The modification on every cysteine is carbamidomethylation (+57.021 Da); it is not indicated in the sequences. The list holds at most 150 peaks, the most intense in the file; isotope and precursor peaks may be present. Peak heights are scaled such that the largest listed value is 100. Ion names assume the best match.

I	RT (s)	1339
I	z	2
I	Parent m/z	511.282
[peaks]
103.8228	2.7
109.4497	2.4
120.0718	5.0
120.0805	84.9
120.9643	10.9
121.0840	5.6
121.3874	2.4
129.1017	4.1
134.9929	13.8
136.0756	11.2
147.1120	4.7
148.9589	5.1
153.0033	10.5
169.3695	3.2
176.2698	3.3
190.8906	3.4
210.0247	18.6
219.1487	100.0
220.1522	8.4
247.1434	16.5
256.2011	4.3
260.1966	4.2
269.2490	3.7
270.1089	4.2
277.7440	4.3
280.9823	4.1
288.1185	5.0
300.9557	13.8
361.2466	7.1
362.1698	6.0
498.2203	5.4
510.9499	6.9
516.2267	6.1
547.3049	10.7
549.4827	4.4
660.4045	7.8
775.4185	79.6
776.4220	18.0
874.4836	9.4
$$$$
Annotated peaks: 147.1120: y1 | 260.1966: y2 | 361.2466: y3 | 547.3049: y5 | 775.4185: y7 | 874.4836: y8 | 247.1434: b2 | 362.1698: b3 | 129.1017: y1-H2O | 219.1487: a2 | 270.1089: internal ADT-H2O | 288.1185: internal ADT | 120.0805: Imm-F | 121.0840: Imm-F M+1 | 220.1522: a2 M+1 | 776.4220: y7 M+1
Candidate: FVDLADTIK
Estimated confidence: 99%
Other possibilities: none found
Molecular formula: C47H76N10O15
Calculated mass: 1020.5492 Da
Bonds covered: 7 of 8
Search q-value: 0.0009
Precursor neutral mass: 1020.549 Da

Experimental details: Digestion protease: trypsin. These spectra were measured on Orbitrap Fusion Lumos.